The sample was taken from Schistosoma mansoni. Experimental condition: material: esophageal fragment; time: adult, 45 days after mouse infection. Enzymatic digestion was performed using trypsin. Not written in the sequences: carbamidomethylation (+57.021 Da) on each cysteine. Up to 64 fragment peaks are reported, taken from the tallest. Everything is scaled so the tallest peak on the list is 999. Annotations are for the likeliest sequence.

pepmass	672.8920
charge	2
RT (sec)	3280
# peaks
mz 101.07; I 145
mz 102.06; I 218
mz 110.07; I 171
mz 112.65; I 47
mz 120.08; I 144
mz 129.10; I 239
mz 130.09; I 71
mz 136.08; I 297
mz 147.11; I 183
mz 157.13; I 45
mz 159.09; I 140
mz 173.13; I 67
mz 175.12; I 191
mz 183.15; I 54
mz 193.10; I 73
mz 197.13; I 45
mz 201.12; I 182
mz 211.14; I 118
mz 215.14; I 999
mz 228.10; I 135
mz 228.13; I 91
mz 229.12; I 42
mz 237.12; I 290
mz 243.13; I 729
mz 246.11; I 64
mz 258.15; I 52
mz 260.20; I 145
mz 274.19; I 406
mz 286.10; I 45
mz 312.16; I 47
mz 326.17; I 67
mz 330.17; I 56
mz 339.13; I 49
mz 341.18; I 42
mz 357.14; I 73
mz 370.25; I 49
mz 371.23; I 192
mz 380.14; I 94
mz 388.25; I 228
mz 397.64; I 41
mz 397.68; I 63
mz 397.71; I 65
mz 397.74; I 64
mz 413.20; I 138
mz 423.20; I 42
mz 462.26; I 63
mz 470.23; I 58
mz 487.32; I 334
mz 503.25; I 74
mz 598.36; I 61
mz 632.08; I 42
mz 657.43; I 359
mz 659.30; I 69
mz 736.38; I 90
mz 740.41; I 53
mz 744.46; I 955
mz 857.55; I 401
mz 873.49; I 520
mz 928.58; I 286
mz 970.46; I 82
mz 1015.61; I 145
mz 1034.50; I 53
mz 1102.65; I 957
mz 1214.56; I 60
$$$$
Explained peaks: 147.11: y1 | 260.20: y2 | 388.25: y3 | 487.32: y4 | 657.43: y6 | 744.46: y7 | 857.55: y8 | 928.58: y9 | 1015.61: y10 | 1102.65: y11 | 243.13: b2 | 330.17: b3 | 129.10: y1-H2O | 130.09: y1-NH3 | 370.25: y3-H2O | 371.23: y3-NH3 | 312.16: b3-H2O | 470.23: b5-H2O | 215.14: a2 | 173.13: int LS-CO | 201.12: int LS | 228.10: int SSA-H2O | 228.13: int VQ | 246.11: int SSA | 258.15: int LSG | 101.07: imm Q | 102.06: imm E
Candidates, best first:
1. IESSALSGIVQLK, 99%
Chemical formula: C59H105N15O20; Calculated mass: 1343.7660 Da; Error: +2.5 ppm; Matched intensity: 65%; Bond coverage: 10 of 12; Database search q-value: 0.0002; Protein: Charged multivesicular body protein 7 (A0A3Q0KED2); Organism: Schistosoma mansoni